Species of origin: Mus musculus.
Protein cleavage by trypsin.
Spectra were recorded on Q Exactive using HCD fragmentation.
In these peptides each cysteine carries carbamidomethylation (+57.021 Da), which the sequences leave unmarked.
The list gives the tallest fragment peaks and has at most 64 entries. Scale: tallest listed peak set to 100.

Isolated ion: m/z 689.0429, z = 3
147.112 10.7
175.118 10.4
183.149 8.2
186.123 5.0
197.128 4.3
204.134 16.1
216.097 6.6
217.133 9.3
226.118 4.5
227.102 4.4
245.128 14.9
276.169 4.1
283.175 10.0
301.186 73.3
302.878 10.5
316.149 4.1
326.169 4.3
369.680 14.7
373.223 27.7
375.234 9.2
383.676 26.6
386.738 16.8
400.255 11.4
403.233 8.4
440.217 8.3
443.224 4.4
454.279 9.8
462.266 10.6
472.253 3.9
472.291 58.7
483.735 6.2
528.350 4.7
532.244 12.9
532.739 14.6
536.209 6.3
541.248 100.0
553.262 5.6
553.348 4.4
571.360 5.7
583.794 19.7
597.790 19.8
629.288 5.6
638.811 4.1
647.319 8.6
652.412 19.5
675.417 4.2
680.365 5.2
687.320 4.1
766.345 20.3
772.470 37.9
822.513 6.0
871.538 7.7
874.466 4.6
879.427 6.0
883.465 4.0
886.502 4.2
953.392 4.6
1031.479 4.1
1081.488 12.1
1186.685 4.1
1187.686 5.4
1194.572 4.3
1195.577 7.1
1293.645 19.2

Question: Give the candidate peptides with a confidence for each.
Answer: KAQDEGHLSDIVPFKVPGK (99%)

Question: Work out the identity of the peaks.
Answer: {"y1+": 147.112, "y2-H2O+": 186.123, "int. VP": 197.128, "y2+": 204.134, "int. PF-CO": 217.133, "int. PF": 245.128, "int. FK": 276.169, "y3-H2O+": 283.175, "y3+": 301.186, "int. LSD": 316.149, "int. PFK": 373.223, "b7++": 383.676, "y7++": 386.738, "y4+": 400.255, "b8++": 440.217, "b4+": 443.224, "int. VPFK": 472.291, "b9++": 483.735, "y5+": 528.350, "b10-H2O++": 532.244, "b10-NH3++": 532.739, "b10++": 541.248, "b11++": 597.790, "b6+": 629.288, "b12-NH3++": 638.811, "b12++": 647.319, "y6+": 675.417, "b7+": 766.345, "y7+": 772.470, "y8+": 871.538, "b8+": 879.427, "b10+": 1081.488, "y11+": 1186.685, "y11+ iso1": 1187.686, "b11+": 1194.572, "b12+": 1293.645}

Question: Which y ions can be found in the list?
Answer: y1, y2, y3, y4, y5, y6, y7, y8 and y11.